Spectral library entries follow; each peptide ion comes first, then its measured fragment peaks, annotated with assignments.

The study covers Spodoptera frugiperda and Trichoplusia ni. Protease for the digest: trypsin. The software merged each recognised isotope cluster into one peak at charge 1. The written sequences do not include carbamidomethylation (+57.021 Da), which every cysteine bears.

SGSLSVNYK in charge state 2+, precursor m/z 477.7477
120.080 2
129.066 3
129.102 11 y1-H2O
130.087 5 y1-NH3
131.213 2
136.076 4 imm(Y)
143.118 4
145.061 23 b2
147.113 14 y1
151.225 2
155.118 3
173.129 22 internal-SL-CO
175.120 10
186.088 3
201.124 6 internal-SL
211.144 5
214.082 10 b3-H2O
216.098 15
232.093 18 b3
234.145 9
240.138 3
250.121 4 internal-NY-CO
251.151 3
251.416 3
278.113 3 internal-NY
299.171 10
300.153 3
301.151 10 internal-SVN
310.177 14 y2
323.189 3
381.212 10
396.717 19 y7-H2O^2
400.231 17
424.220 27 y3
436.731 10
437.234 11
445.242 4
468.744 4 p-H2O^2
502.260 4
510.772 11
523.286 14 y4
591.349 33
610.321 100 y5
678.356 5
723.405 20 y6
737.391 3
738.386 4
791.442 3
810.441 16 y7
826.467 4
866.454 4
867.460 5 y8
883.480 26
Match probability: 99%

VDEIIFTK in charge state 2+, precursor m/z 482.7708
120.081 27 imm(F)
121.736 4
126.240 4
129.102 26 y1-H2O
130.087 5 y1-NH3
136.076 37
143.118 6
147.113 25 y1
166.087 18
169.098 19
175.119 17
178.643 4
183.055 5
183.149 6
187.107 38 a2
211.145 10
215.103 32 b2
227.139 11
242.153 5
243.135 9 internal-EI
245.077 10 internal-DE
248.162 34 y2
253.119 8
255.134 74
291.167 9
344.144 7 b3
354.202 9
358.162 21 internal-DEI
395.229 44 y3
455.311 6
463.256 6
471.248 11 internal-DEII
503.198 7
508.313 31 y4
533.795 6
621.397 12 y5
631.321 6
649.324 10
750.443 41 y6
847.452 10 y7-H2O
865.469 100 y7
906.793 5
951.552 55
Match probability: 99%

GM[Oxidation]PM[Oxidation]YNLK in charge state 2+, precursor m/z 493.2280
124.030 2
124.040 50
129.103 38 y1-H2O
130.086 8 y1-NH3
133.127 1
136.075 2 imm(Y)
141.066 2 b2-CH4SO
147.113 18 y1
147.391 3
147.398 10
151.159 2
156.339 2
173.129 3
178.213 8
185.128 2
188.038 28
205.064 9 b2
213.087 2
215.138 2
227.103 8
231.097 11
241.082 7
242.187 8 y2-H2O
245.097 2
259.093 16
260.197 25 y2
315.199 2
326.174 2
340.187 2
359.201 9
408.161 2 internal-PM[Oxidation]Y
419.758 4
429.232 2
429.728 2
442.253 3
468.281 8
486.293 43
522.204 3 internal-PM[Oxidation]YN
537.305 8 y4
563.338 4
614.386 19
708.358 10
717.395 44 y6-CH4SO
726.370 3
727.473 10
781.392 100 y6
785.391 4
821.442 2
967.547 40
985.567 22
Match probability: 98%

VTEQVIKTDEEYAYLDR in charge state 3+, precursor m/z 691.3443
128.107 10
129.103 26
136.076 40 imm(Y)
147.113 3
173.129 25 a2
175.120 24 y1
178.212 6
183.113 17 b2-H2O
185.164 4
200.139 3 internal-QV-CO
201.124 18 b2
203.103 6 internal-TE-CO
207.113 6
228.135 5 internal-QV
231.097 7 internal-TE
240.097 9 internal-EQ-H2O
242.187 6 internal-IK
245.129 5
258.109 12 internal-EQ
273.119 3 y2-NH3
276.156 10
290.147 7 y2
294.182 3
311.172 5
312.156 11 b3-H2O
339.168 10 internal-EQV-H2O
357.177 8 internal-EQV
359.157 11 internal-TEQ
374.172 7
375.173 9
403.231 21 y3
458.222 18 b4
458.766 3
474.221 6 internal-KTDE
503.271 3
517.289 3
520.278 23
521.280 82
545.281 7
557.296 9 b5
566.295 57 y4
585.784 3
603.258 11
637.333 67 y5
716.347 5
749.868 3
800.396 57 y6
814.429 3
928.439 4
929.438 23 y7
1058.483 24 y8
1173.506 33 y9
1256.554 11 y10-H2O
1272.632 7 b11
1274.557 100 y10
1402.652 92 y11
1515.739 36 y12
1516.720 10
1614.807 10 y13
1724.841 28 y14-H2O
1742.867 20 y14
1853.908 14 y15-H2O
1871.903 35 y15
1972.951 41 y16
Match probability: 99%

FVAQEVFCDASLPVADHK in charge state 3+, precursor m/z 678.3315
120.081 33 imm(F)
133.043 2 imm(C(cam))
147.113 1 y1
169.133 4 internal-PV-CO
183.076 2
197.129 1 internal-PV
200.103 11 y3^2
219.150 37 a2
229.118 2 internal-EV
231.139 1
247.145 16 b2
253.093 2 internal-DH
258.108 2 internal-QE
266.161 5 y2-H2O
274.107 1
276.065 4 internal-CD
284.172 24 y2
318.178 1 b3
324.130 2 internal-ADH
324.679 2 y6-H2O^2
325.178 2
329.145 15 internal-AQE
338.209 2
347.103 2 internal-CDA
357.176 2 internal-QEV
383.194 9 internal-PVAD
399.201 6 y3
423.134 5 internal-FCD
428.215 6 internal-VAQE
446.239 2 b4
452.224 2 y4-H2O
470.238 11 y4
487.214 1
492.260 3
520.253 5 internal-PVADH
527.280 2
538.266 5
569.303 4 y5
575.286 13 b5
607.293 2
646.356 2 a6
648.350 9 y6-H2O
648.467 1
666.359 100 y6
674.351 14 b6
680.319 1 y12^2
779.439 12 y7
821.419 2 b7
866.474 17 y8
894.424 1
937.517 6 y9
938.506 4
982.456 2
1013.518 1
1052.540 15 y10
1054.567 3
1097.479 2
1195.555 1 y11-NH3
1212.571 20 y11
1359.644 7 y12
1360.625 9
1361.652 5
1459.697 2
1588.730 1
Match probability: 99%